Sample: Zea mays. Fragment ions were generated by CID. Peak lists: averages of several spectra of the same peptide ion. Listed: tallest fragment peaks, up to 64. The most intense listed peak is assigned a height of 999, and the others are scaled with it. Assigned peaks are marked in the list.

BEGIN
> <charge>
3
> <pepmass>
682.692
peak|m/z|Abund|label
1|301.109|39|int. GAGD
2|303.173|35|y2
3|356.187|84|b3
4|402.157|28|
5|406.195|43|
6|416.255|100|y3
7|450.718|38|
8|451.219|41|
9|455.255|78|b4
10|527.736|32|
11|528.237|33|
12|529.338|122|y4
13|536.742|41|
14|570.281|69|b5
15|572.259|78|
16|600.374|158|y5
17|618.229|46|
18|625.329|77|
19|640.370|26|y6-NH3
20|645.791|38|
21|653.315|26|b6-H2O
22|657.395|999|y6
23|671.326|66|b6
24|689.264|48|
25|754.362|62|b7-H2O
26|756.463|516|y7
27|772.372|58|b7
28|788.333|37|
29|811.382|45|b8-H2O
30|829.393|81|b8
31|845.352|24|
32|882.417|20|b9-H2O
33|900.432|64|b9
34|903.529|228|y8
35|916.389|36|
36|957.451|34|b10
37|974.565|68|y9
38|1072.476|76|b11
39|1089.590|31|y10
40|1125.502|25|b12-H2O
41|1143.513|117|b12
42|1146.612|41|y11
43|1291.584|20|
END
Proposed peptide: VQQVDTTGAGDAFVGALLQR (confident)
Modifications: none | Molecular formula: C88H144N26O30 | Calculated mass: 2045.0542 Da | Matched intensity: 83% | Cleavages seen: 16 of 19 | Protein match: Fructokinase-1 (FRK1, Q6XZ79) | Stretches of unproven order: V1-Q3, Q19-R20